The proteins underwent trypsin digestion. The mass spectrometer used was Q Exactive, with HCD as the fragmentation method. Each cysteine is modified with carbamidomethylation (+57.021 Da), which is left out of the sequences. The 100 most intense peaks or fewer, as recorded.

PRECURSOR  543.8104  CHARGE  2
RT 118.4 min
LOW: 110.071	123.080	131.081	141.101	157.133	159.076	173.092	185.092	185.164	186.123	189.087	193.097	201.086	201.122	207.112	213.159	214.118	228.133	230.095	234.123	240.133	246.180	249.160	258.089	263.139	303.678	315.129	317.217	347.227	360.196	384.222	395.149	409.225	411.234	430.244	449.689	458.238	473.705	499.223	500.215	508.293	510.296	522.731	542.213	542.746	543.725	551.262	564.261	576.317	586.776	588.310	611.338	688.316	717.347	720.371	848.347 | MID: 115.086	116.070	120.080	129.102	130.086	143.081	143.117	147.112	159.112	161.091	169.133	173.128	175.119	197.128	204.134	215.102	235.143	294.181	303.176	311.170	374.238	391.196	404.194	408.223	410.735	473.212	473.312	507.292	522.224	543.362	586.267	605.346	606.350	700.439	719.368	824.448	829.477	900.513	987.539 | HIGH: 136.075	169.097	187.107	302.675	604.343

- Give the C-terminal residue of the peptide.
  The residue is lysine (K).

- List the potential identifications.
  VSAENIVGIGK, probability 0.99

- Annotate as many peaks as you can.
  187.107 = b(2), 169.097 = b(2)-H2O, 374.238 = y(4), 129.102 = y(1)-H2O, 147.112 = y(1), 204.134 = y(2), 159.112 = a(2), 987.539 = y(10), 473.312 = y(5), 130.086 = y(1)-NH3, 900.513 = y(9), 700.439 = y(7), 829.477 = y(8), 240.133 = b(3)-H2O, 186.123 = y(2)-H2O, 315.129 = AEN internal, 317.217 = y(3), 228.133 = GIG internal, 384.222 = NIVG internal

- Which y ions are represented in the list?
  y1, y2, y3, y4, y5, y7, y8, y9 and y10.